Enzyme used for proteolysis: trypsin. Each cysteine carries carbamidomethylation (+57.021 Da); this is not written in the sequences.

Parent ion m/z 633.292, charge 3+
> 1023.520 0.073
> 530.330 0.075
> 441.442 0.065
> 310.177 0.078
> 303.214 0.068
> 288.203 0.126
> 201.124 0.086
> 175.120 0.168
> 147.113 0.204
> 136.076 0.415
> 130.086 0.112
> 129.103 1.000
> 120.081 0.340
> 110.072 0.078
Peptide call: KKELEWWESM[+15.9949]EEEK selected as M+1
Posterior probability: 40%
What each peak is:
129.103	b2++
130.086	y1-NH3+
147.113	y1+